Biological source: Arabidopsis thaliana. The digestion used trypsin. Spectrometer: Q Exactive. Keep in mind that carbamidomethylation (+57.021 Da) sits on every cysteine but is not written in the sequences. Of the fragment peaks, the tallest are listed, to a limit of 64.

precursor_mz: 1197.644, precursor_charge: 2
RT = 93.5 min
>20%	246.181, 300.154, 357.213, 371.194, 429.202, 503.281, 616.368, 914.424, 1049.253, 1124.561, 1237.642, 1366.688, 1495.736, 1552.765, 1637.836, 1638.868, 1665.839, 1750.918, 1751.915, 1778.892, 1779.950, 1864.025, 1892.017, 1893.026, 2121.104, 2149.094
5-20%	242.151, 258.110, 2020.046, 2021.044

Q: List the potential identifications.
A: (ac)-GSIEEEARPLIEEGLILQEVK
Match confidence: confident, 99%

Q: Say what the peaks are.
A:
| m/z | ion |
|---|---|
| 242.15 | int LQ |
| 246.18 | y2 |
| 258.11 | int QE |
| 300.15 | b3 |
| 357.21 | y3-H2O |
| 371.19 | int LQE |
| 429.20 | b4 |
| 503.28 | y4 |
| 616.37 | y5 |
| 914.42 | b8 |
| 1124.56 | b10 |
| 1237.64 | b11 |
| 1366.69 | b12 |
| 1495.74 | b13 |
| 1552.77 | b14 |
| 1637.84 | a15 |
| 1665.84 | b15 |
| 1750.92 | a16 |
| 1751.92 | a16 isotope |
| 1778.89 | b16 |
| 1892.02 | b17 |
| 1893.03 | b17 isotope |
| 2020.05 | b18 |
| 2021.04 | b18 isotope |
| 2121.10 | a19 |
| 2149.09 | b19 |

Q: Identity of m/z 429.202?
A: You are looking at b4 at m/z 429.202, which corresponds to the first 4 residues (GSIE), charge 1+.